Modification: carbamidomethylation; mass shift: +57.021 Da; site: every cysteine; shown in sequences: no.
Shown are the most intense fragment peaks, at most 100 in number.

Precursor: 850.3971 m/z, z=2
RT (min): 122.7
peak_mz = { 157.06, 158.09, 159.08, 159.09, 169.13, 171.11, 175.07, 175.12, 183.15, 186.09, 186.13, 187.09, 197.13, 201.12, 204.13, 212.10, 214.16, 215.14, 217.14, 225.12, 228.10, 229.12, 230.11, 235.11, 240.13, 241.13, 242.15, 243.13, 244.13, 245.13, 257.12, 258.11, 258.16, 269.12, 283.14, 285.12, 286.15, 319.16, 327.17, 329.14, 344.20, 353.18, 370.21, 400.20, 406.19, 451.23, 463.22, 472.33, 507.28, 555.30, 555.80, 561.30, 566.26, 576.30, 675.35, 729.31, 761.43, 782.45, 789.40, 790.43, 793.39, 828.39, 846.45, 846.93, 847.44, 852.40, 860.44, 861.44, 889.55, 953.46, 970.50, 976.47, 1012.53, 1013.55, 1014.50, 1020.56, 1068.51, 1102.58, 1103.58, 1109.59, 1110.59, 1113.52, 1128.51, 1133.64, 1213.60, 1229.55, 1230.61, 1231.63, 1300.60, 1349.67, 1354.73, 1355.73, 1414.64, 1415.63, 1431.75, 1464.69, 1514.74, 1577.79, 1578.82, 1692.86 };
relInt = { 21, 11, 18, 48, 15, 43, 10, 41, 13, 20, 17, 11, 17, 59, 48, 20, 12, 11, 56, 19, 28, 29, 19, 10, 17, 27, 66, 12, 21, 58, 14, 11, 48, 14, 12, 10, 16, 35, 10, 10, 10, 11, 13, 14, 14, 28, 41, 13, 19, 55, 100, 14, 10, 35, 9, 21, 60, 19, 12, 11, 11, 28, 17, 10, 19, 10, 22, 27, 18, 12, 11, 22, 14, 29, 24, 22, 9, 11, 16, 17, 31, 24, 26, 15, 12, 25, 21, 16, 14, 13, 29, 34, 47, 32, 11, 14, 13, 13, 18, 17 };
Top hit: WVNATNWVYDFER [confident, 99%]
PTMs: none
Molecular formula: C80H106N20O22
Theoretical neutral mass: 1698.7791 Da
Error: +0.3 ppm
Bond coverage: 9 of 12
Taxon: Cupriavidus metallidurans
Precursor neutral mass: 1698.780 Da
Residues whose order the peaks leave open: W1-V2, N6-W7, F11-E12
Peak labels:
y1-NH3+ 158.09
imm W 159.09
y1+ 175.12
a2+ 258.16
b2+ 286.15
b3+ 400.20
y3+ 451.23
y4+ 566.26
y5+ 729.31
y6+ 828.39
b8-H2O+ 953.46
y8+ 1128.51
y9+ 1229.55
y10+ 1300.60
y11+ 1414.64
Further peaks fit a co-eluting peptide: MIVPFPPGSSPDLIAR/2 at m/z 848.96, with b2+ 245.13, b3+ 344.20, y4+ 472.33, y10+ 1012.53, y11+ 1109.59

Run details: Sample from Cupriavidus metallidurans CH34. Recorded for this sample: medium: Tris-buffered mineral salt medium with sodium gluconate. The peptides result from digestion with trypsin. Data were collected with HCD fragmentation on Orbitrap Exploris 480.